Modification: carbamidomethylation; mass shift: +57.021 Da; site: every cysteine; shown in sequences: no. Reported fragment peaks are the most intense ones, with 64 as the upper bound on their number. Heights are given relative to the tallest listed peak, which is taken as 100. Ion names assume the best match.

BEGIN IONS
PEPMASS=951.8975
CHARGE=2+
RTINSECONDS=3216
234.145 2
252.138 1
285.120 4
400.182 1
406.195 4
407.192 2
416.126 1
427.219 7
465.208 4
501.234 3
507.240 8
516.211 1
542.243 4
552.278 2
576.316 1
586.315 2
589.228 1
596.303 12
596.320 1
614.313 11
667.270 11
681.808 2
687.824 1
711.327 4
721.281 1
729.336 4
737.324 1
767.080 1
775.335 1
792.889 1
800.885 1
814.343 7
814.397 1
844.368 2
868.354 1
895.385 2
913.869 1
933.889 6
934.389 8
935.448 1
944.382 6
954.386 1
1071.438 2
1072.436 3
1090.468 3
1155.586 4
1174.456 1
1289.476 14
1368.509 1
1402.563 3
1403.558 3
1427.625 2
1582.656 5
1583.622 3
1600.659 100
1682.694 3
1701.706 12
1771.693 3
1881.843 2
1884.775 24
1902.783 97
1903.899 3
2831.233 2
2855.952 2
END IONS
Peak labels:
- y2, 234.15
- b4-H2O, 285.12
- b5, 400.18
- y4, 406.20
- internal-PTID, 427.22
- b6, 501.23
- y5, 507.24
- internal-PTIDD, 542.24
- a7, 586.32
- b7-H2O, 596.30
- b7, 614.31
- y6, 667.27
- b8-H2O, 711.33
- b8, 729.34
- y7, 814.34
- b9, 844.37
- b11-H2O, 1071.44
- b11-NH3, 1072.44
- y10, 1174.46
- y11, 1289.48
- y12, 1402.56
- y12 13C, 1403.56
- y14-H2O, 1582.66
- y14-NH3, 1583.62
- y14, 1600.66
- y15, 1701.71
- y16-NH3, 1771.69
- p, 1902.78
Match: GGSTPTIDDNMFCTGDSK
Estimated probability: 99%
PTMs: only the fixed ones | Elemental formula: C76H119N21O32S2 | Calculated mass: 1901.7771 Da | Intensity explained: 77% | Bonds covered: 12 of 17 | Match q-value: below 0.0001 | Order not fixed by the main ion series: G1-S3, N10-M11, G15-D16, S17-K18

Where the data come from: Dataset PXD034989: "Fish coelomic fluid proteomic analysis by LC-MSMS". Proteolysis: trypsin. MS used: timsTOF Pro.